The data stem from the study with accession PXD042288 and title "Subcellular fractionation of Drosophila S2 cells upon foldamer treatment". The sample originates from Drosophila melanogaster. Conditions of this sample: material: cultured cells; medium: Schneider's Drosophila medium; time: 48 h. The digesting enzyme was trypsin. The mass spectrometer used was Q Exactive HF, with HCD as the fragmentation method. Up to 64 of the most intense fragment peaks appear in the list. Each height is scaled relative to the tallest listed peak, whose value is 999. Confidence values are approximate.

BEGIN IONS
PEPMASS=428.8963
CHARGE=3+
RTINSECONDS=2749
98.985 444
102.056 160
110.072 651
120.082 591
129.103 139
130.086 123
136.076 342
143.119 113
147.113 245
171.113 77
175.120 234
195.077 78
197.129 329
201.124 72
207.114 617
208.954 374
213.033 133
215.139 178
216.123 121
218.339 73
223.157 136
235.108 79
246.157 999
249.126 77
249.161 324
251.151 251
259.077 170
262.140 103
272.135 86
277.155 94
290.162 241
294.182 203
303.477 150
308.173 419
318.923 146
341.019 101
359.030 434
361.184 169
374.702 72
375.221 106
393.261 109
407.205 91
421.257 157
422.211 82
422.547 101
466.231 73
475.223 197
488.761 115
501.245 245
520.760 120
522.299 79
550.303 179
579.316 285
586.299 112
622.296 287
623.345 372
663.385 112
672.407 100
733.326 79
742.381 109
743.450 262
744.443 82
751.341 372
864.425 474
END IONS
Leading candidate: LGLHLEFNDAR
Estimated probability: 0.99
PTMs: none | Calculated mass: 1283.6622 Da | Intensity explained: 41% | Bonds covered: 10 of 10 | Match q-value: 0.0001
Assigned peaks:
102.056 imm(E)
110.072 imm(H)
120.082 imm(F)
143.119 a2
171.113 b2
175.120 y1
246.157 y2
308.173 GLH internal
361.184 y3
393.261 a4
421.257 b4
475.223 y4
501.245 y8++
586.299 y10++
622.296 y5
663.385 b6
733.326 y6-H2O
751.341 y6
864.425 y7